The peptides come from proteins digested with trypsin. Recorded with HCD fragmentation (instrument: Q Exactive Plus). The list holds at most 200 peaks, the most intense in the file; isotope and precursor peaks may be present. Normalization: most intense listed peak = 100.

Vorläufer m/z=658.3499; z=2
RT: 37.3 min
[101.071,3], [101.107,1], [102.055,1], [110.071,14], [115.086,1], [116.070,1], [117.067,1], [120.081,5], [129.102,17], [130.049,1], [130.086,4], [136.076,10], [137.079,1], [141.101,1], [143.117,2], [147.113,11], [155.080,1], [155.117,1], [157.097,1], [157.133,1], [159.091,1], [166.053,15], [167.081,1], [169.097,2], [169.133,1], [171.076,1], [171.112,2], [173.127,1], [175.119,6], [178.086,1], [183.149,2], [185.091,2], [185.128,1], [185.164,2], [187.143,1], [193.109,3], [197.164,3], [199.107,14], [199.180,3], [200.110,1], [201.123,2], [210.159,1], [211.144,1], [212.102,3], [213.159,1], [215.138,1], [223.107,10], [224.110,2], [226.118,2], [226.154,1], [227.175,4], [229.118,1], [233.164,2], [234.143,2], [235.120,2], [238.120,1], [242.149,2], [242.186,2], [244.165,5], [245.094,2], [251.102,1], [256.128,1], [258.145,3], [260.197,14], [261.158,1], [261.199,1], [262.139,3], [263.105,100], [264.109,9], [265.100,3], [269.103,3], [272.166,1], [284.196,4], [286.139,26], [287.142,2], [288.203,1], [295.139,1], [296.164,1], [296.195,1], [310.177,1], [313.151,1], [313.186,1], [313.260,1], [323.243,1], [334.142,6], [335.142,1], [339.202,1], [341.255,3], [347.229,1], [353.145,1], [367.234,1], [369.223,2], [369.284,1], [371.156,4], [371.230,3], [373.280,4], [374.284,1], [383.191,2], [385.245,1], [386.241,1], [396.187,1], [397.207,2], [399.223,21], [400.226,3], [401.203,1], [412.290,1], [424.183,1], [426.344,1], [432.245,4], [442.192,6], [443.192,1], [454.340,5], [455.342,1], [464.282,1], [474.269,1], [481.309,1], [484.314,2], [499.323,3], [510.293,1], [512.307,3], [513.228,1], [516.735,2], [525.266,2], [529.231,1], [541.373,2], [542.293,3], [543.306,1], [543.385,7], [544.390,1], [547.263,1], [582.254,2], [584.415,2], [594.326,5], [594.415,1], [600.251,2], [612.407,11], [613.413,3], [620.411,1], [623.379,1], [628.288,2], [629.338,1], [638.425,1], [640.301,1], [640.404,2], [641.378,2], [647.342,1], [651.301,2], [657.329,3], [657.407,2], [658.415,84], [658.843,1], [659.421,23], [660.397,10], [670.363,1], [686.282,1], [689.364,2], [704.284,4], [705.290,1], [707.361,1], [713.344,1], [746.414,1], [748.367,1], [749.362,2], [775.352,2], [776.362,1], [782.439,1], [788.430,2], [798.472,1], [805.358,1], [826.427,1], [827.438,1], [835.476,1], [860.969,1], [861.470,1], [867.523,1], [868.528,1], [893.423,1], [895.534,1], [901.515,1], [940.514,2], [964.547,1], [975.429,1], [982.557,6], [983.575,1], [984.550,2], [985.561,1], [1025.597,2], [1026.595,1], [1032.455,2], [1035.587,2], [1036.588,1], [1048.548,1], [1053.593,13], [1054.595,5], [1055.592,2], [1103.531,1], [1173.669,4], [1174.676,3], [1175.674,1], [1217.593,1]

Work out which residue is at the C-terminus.
Methionine, i.e. M.

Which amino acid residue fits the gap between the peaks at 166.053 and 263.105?
Subtraction gives 97.052, which matches the residue mass of proline (P) (97.053).

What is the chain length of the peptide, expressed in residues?
13 residues.

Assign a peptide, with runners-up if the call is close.
KVIISAPSADAPM[+15.9949] (firm)

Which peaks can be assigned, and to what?
101.107 a1; 102.055 y1-CH4SO; 166.053 y1; 199.107 y2-CH4SO; 200.110 y2-CH4SO M+1; 210.159 b2-H2O; 211.144 b2-NH3; 238.120 int(SAP-H2O); 245.094 y2-H2O; 256.128 int(SAP); 263.105 y2; 264.109 y2 M+1; 313.260 a3; 323.243 b3-H2O; 334.142 y3; 335.142 y3 M+1; 341.255 b3; 371.156 int(PSAD); 385.245 int(IISA); 426.344 a4; 442.192 int(PSADA); 443.192 int(PSADA) M+1; 454.340 b4; 455.342 b4 M+1; 541.373 b5; 584.415 a6; 612.407 b6; 613.413 b6 M+1; 686.282 y7-H2O; 704.284 y7; 705.290 y7 M+1; 867.523 b9; 868.528 b9 M+1; 964.547 b10-H2O; 975.429 y10; 982.557 b10; 1025.597 a11; 1026.595 a11 M+1; 1035.587 b11-H2O; 1036.588 b11-H2O M+1; 1053.593 b11; 1054.595 b11 M+1; 1055.592 b11 M+2

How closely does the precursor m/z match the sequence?
Theory gives m/z 658.3499; the error is then -0.1 ppm.

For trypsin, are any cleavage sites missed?
The missed-cleavage count is 1, with no cut after K1.